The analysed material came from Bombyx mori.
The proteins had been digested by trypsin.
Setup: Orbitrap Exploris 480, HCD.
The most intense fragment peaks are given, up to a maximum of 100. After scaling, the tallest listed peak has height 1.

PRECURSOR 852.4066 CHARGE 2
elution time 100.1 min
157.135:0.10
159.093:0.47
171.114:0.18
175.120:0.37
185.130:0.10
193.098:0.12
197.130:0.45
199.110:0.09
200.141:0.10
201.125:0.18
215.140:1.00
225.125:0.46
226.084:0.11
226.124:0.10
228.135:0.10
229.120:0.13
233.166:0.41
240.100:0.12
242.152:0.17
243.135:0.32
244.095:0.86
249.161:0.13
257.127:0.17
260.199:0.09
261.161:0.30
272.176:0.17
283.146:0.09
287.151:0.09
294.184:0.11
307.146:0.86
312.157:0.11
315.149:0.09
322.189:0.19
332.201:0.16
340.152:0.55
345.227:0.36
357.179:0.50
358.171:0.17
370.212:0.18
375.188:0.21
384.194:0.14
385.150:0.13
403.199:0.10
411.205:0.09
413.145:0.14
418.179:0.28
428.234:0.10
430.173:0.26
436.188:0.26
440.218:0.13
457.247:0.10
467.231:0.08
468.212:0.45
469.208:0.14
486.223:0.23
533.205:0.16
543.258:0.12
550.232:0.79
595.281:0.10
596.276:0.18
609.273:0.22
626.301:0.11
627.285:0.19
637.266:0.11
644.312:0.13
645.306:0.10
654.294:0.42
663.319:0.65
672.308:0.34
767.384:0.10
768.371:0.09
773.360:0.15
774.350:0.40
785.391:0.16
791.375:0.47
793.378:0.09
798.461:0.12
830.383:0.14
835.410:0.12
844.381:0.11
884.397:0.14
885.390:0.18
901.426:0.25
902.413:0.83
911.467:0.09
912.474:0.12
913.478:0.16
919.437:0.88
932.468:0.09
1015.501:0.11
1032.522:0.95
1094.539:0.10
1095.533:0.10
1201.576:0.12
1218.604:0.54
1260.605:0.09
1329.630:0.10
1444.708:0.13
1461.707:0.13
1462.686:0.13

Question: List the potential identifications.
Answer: ELDQWIQQLNEC(+57.02)K [90%]

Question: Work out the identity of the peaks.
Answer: [(159.093, "imm W"), (200.141, "int LN-CO"), (201.125, "int LD-CO"), (215.140, "a2"), (225.125, "b2-H2O"), (228.135, "int LN"), (229.120, "int LD"), (242.152, "int IQ"), (243.135, "b2"), (244.095, "int DQ"), (257.127, "int QQ"), (287.151, "int QW-CO"), (307.146, "y2"), (315.149, "int QW"), (340.152, "b3-H2O"), (357.179, "int LDQ"), (370.212, "int IQQ"), (418.179, "y3-H2O"), (428.234, "int QWI"), (430.173, "int DQW"), (436.188, "y3"), (468.212, "b4-H2O"), (486.223, "b4"), (533.205, "y4-NH3"), (543.258, "int LDQW"), (550.232, "y4"), (644.312, "a5"), (645.306, "y5-H2O"), (654.294, "b5-H2O"), (663.319, "y5"), (672.308, "b5"), (767.384, "b6-H2O"), (768.371, "b6-NH3"), (773.360, "y6-H2O"), (774.350, "y6-NH3"), (785.391, "b6"), (791.375, "y6"), (901.426, "y7-H2O"), (902.413, "y7-NH3"), (919.437, "y7"), (1015.501, "y8-NH3"), (1032.522, "y8"), (1201.576, "y9-NH3"), (1218.604, "y9"), (1329.630, "y10-NH3"), (1461.707, "y11")]